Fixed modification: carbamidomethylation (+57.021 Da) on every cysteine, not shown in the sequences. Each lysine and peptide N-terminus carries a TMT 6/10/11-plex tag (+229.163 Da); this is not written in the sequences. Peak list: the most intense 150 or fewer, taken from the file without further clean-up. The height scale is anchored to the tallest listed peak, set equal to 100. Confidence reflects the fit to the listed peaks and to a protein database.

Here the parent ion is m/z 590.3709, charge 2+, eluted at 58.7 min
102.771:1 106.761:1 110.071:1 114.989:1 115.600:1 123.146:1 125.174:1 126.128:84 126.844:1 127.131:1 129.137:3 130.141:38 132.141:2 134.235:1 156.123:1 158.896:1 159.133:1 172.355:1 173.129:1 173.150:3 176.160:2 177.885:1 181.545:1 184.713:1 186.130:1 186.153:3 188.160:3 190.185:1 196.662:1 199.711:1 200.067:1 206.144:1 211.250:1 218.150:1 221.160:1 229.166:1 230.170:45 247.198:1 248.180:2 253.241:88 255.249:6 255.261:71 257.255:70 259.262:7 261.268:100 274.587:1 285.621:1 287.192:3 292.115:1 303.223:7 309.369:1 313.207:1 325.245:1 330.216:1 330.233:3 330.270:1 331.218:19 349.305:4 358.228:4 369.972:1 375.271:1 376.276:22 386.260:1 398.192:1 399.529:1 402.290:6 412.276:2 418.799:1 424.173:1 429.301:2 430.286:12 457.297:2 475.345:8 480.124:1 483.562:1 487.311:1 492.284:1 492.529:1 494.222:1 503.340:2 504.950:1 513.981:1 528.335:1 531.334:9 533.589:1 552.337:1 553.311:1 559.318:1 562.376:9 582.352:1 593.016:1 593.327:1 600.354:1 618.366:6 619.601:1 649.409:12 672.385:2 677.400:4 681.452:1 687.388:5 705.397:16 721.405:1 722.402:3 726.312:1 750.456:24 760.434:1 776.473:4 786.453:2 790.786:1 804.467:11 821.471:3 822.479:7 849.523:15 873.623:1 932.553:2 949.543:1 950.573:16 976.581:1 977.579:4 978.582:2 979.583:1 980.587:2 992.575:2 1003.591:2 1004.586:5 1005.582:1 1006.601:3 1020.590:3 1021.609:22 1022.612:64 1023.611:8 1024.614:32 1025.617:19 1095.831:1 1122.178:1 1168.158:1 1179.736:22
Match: TVTSSVK (high, 99%)
PTMs: only the fixed ones; Precursor mass error: -0.3 ppm; Matched intensity: 38%; Bond coverage: 6 of 6; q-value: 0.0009; Protein match: Chromo domain-containing protein (MGAL_10B082718, A0A8B6CJE0); Location: 140-146; Measured neutral mass: 1178.727 Da
What each peak is: 126.128 is reporter ion; 230.170 is tag ion; 130.141 is reporter ion; 750.456 is y5; 376.276 is y1; 1179.736 is precursor; 331.218 is b1; 705.397 is b5; 849.523 is y6; 649.409 is y4; 430.286 is b2; 804.467 is b6; 531.334 is b3; 562.376 is y3; 475.345 is y2; 303.223 is a1; 618.366 is b4; 402.290 is a2; 687.388 is b5-H2O; 776.473 is a6; 677.400 is a5; 129.137 is reporter ion; 786.453 is b6-H2O; 503.340 is a3; 412.276 is b2-H2O; 600.354 is b4-H2O; 127.131 is reporter ion
Likely interfering peptide: QVAGSMK (2+), giving 457.297 is b2; 528.335 is b3; 672.385 is b5; 722.402 is y5; 821.471 is y6

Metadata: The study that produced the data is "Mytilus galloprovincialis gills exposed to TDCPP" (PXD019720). Species sampled: Mytilus galloprovincialis. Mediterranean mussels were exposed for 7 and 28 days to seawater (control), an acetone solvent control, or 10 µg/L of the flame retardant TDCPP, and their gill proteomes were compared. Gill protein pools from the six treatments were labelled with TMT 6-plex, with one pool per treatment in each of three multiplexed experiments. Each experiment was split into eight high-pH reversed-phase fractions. Sample details: run type: fraction series; material: gills; mixed conditions: control, solvent control (acetone) and TDCPP 10 µg/L at 7 and 28 days; extract: high pH reversed-phase peptide fraction; fraction: fraction 6. The protein sample was treated with trypsin for digestion. The instrument used was LTQ Orbitrap Elite.